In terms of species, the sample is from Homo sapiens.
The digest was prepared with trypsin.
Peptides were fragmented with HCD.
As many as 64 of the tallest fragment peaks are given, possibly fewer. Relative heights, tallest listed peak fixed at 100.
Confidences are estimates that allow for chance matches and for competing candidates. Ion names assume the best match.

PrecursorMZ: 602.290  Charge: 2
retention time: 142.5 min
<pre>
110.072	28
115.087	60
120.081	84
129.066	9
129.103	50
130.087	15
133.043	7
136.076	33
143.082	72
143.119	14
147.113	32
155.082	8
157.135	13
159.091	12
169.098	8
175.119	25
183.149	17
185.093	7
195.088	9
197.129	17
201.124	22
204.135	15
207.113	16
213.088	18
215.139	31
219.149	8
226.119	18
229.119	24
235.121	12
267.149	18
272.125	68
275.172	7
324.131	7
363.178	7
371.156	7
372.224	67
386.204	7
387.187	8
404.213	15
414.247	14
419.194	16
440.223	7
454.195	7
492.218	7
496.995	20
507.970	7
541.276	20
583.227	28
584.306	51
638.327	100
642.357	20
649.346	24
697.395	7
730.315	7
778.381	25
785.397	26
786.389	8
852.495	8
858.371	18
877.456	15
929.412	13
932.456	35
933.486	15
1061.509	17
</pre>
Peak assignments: 638.327 [y5], 120.081 [imm F], 143.082 [b1], 272.125 [b2], 115.087 [a1], 129.103 [y1-H2O], 932.456 [y7], 147.113 [y1], 110.072 [imm H], 785.397 [y6], 541.276 [y4], 1061.509 [y8], 419.194 [b3], 130.087 [y1-NH3], 404.213 [y3], 235.121 [internal PH], 387.187 [y3-NH3], 386.204 [y3-H2O], 363.178 [internal PHQ], 492.218 [internal PHQE]
What it could be:
1. [+43.0058]-VEFFPHQEK (good)
Formula: C56H78N14O16
Monoisotopic mass: 1202.5720 Da
Share of listed intensity explained: 48%
Cleavages seen: 7 of 8
Source protein: RNA-binding protein 26 (RBM26, Q5T8P6)
Species: Homo sapiens
Observed mass: 1202.565 Da